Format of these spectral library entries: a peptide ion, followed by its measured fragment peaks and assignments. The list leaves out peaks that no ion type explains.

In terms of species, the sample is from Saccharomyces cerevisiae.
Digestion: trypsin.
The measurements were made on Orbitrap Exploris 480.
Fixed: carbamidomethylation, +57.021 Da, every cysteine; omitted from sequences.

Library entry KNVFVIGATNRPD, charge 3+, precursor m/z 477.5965
120.08 <173> <imm. F>
231.10 <104> <y2>
243.15 <69> <b2>
325.19 <44> <b3-NH3>
342.21 <132> <b3>
356.67 <86> <y7-H2O 2+>
361.19 <91> <internal NVF>
387.20 <58> <y3>
460.26 <86> <internal NVFV>
472.26 <69> <b4-NH3>
489.28 <234> <b4>
501.24 <215> <y4>
560.36 <128> <a5>
571.32 <93> <b5-NH3>
588.35 <649> <b5>
602.29 <332> <y5>
655.32 <43> <y6-H2O>
673.33 <159> <y6>
712.34 <237> <y7-H2O>
713.33 <82> <y7-NH3>
730.35 <1000> <y7>
758.46 <68> <b7>
843.43 <98> <y8>
Confidence in the match: 0.99